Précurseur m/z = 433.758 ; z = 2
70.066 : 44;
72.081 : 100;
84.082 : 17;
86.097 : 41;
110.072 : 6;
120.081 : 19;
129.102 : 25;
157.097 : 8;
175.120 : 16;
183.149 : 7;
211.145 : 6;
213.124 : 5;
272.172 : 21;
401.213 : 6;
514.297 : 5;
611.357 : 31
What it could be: {"VGVPIEPR": "99%"}
Mods: none
Elemental formula: C39H67N11O11
Cleavages seen: 6 of 7
Precursor neutral mass: 865.501 Da
Fragment annotation: 70.066 -> Imm-P; 72.081 -> Imm-V; 86.097 -> Imm-L/I; 129.102 -> a2; 157.097 -> b2; 175.120 -> y1; 183.149 -> internal PI-CO; 211.145 -> internal PI; 272.172 -> y2; 401.213 -> y3; 514.297 -> y4; 611.357 -> y5

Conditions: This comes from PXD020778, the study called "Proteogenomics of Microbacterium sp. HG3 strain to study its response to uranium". The sample was sourced from Microbacterium sp. Proteolytic enzyme: trypsin. What were the spectra measured on? Q Exactive HF.